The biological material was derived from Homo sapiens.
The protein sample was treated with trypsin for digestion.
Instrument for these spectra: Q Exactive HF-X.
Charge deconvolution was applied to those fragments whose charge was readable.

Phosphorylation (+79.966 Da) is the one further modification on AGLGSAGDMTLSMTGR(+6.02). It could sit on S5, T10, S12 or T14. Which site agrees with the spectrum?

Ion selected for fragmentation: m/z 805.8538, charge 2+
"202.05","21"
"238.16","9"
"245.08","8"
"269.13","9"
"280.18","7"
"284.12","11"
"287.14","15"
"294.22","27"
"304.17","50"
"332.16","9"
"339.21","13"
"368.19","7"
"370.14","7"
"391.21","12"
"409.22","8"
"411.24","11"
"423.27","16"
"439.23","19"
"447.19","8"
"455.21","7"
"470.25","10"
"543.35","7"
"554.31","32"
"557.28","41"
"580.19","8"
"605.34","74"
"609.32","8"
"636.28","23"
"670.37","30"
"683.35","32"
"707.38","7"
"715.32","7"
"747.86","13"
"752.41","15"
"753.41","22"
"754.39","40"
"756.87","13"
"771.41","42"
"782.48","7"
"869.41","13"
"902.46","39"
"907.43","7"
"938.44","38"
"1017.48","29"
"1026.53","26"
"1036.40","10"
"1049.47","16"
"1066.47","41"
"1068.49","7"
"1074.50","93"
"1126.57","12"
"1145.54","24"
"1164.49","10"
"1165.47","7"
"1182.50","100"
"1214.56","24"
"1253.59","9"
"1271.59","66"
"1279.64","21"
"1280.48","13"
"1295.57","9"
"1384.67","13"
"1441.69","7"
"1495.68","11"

It is on S5, making the peptide AGLGS(+79.97)AGDMTLSMTGR(+6.02). The signal assigned to y7 at 771.41, y8 at 902.46 and y10 at 1074.50 is compatible with S5 and not with T10. Checked against y5 at 557.28, y7 at 771.41 and y10 at 1074.50: S5 fits, no fit for S12. Ion(s) y5 at 557.28, y7 at 771.41 and y10 at 1074.50: match for S5, no match for T14.

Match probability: 99%
Annotated peaks: 238.16: y2, 339.21: y3, 470.25: y4, 557.28: y5, 670.37: y6, 771.41: y7, 902.46: y8, 1017.48: y9, 1074.50: y10, 1145.54: y11, 754.39: y7-NH3, 1214.56: y12-H3PO4, 1271.59: y13-H3PO4, 1384.67: y14-H3PO4, 1441.69: y15-H3PO4, 368.19: b5-H3PO4, 439.23: b6-H3PO4, 756.87: precursor-H3PO4++